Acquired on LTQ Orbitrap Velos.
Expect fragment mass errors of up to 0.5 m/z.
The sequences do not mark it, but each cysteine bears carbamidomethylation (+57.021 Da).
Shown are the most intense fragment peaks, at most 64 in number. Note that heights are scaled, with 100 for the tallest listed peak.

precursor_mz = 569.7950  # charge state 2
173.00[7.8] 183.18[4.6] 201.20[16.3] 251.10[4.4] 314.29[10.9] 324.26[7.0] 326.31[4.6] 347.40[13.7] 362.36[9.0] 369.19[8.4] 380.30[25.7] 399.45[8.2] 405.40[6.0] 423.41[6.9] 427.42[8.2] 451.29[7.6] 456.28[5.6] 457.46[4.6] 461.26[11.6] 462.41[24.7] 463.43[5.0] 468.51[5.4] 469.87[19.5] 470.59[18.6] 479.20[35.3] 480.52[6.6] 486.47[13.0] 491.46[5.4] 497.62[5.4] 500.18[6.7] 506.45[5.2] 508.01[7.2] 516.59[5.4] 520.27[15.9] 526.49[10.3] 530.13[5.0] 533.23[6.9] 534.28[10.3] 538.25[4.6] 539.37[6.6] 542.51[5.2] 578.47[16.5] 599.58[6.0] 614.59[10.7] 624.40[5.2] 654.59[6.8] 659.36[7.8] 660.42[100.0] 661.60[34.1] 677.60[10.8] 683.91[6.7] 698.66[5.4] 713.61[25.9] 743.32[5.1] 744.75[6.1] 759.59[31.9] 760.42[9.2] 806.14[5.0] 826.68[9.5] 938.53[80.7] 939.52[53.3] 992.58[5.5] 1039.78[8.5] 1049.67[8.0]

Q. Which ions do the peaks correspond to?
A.
405.40 y3
660.42 y5
759.59 y6
486.47 y8++
380.30 b3
479.20 b4
578.47 b5
992.58 b8
183.18 b2-H3PO4
362.36 b3-H2O
461.26 b4-H2O
480.52 b5-H3PO4
661.60 y5 13C
760.42 y6 13C

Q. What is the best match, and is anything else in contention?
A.
1) S(+79.97)IVVVREEK, secure

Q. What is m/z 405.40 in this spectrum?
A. The annotation at m/z 405.40 is y3, which stands for the last 3 residues (EEK), charge 1+.

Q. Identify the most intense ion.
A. For m/z 660.42, the assignment is y5: the last 5 residues (VREEK), charge 1+.

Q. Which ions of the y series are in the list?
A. y3, y5, y6 and y8.